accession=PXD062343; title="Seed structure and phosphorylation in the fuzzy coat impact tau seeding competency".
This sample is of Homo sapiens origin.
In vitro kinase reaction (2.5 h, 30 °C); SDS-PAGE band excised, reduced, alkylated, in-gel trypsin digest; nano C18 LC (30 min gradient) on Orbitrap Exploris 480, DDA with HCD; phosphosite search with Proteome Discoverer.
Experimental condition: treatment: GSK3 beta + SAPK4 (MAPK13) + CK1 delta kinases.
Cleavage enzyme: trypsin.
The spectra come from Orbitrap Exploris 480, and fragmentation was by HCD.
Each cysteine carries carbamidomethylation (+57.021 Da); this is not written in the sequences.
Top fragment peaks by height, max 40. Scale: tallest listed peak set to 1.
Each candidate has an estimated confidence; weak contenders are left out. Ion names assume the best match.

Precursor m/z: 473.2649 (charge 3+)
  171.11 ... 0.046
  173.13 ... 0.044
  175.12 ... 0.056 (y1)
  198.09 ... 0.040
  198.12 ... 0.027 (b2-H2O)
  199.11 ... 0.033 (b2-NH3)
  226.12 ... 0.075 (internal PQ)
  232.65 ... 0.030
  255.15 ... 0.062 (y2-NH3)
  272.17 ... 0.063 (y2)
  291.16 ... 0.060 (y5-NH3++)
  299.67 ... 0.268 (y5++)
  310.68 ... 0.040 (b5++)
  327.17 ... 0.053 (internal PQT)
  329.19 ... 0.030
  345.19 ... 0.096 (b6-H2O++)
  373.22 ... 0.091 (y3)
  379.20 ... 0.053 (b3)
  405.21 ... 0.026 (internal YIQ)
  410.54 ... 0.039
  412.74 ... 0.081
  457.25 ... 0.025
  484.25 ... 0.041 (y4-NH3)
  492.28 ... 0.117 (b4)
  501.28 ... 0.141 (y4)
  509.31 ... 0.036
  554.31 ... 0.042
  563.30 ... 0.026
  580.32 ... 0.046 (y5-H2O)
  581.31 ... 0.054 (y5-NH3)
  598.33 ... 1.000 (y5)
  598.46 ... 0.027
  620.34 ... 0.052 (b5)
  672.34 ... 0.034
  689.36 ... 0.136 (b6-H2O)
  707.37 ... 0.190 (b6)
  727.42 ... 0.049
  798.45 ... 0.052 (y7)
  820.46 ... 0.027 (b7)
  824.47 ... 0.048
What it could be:
1. KSYIQSLPQTPR (very high, 99%)
Mods: none | Formula: C63H104N18O19 | Bond coverage: 9 of 11 | Organism: Homo sapiens | Observed mass: 1416.773 Da | Stretches of unproven order: K1-Y3